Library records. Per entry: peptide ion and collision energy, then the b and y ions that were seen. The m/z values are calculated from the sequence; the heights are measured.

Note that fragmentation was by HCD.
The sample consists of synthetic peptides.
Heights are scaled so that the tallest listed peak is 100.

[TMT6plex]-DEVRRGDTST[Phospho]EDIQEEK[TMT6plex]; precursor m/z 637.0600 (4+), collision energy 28
345.197  4 b1
353.191  3 b7^3+
376.276  50 y1
381.713  8 y4^2+
438.255  4 y5^2+
474.240  9 b2
505.318  58 y2
529.283  12 b7^2+
557.579  98 b12^3+
595.274  31 b13^3+
623.323  6 b9^2+
634.361  100 y3
637.960  67 b14^3+
680.974  30 b15^3+
691.333  10 y15^3+
723.988  6 b16^3+
762.419  35 y4
778.351  8 b11^2+
835.865  37 b12^2+
892.407  24 b13^2+
956.436  7 b14^2+

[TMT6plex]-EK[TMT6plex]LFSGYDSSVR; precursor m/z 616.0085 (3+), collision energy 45
175.119  87 y1
274.187  9 y2
358.739  22 b2^2+
359.213  30 b1
361.219  7 y3
415.281  21 b3^2+
448.251  100 y4
488.815  16 b4^2+
532.331  17 b5^2+
560.842  35 b6^2+
563.278  7 y5
642.374  8 b7^2+
699.887  44 b8^2+
716.471  5 b2
726.342  4 y6
743.403  6 b9^2+
744.406  4 y11^2+
783.363  11 y7
829.555  3 b3
836.453  1 b11^2+
870.395  18 y8
976.623  2 b4
1017.464  18 y9
1120.677  3 b6
1130.548  10 y10

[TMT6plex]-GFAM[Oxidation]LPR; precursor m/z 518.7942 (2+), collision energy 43
175.119  40 y1
272.172  44 y2
287.192  20 b1
385.256  19 y3
434.260  35 b2
505.297  100 b3
603.328  2 y5
652.333  20 b4
750.397  1 y6
765.417  3 b5

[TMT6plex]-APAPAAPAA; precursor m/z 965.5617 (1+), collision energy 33
258.145  46 y3
301.207  78 b1
329.182  13 y4
398.260  17 b2
469.297  99 b3
497.272  42 y6
566.350  4 b4
568.309  3 y7
637.387  70 b5
665.362  32 y8
708.424  100 b6
805.477  2 b7
876.514  7 b8

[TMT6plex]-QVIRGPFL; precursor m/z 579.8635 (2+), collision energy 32
132.102  14 y1
358.229  84 b1
363.745  100 b4^2+
376.223  38 y3
392.256  52 b5^2+
433.245  29 y4
457.297  61 b2
514.316  52 b7^2+
570.381  98 b3
589.346  18 y5
702.430  32 y6
726.482  30 b4
801.498  62 y7

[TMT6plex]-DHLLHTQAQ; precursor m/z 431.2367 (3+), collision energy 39
147.076  57 y1
218.114  12 y2
241.632  19 b2^2+
298.174  20 b3^2+
345.197  65 b1
354.716  7 b4^2+
423.245  42 b5^2+
473.769  27 b6^2+
482.256  100 b2
537.798  8 b7^2+
573.317  2 b8^2+
595.340  92 b3
708.424  93 b4
845.483  2 b5

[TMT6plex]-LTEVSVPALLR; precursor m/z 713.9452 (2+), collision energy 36
175.119  95 y1
288.203  13 y2
343.254  100 b1
444.302  33 b2
569.377  43 y5
573.345  49 b3
672.413  41 b4
755.477  39 y7
759.445  79 b5
854.546  54 y8
858.513  75 b6
983.588  38 y9
1026.603  26 b8
1084.636  77 y10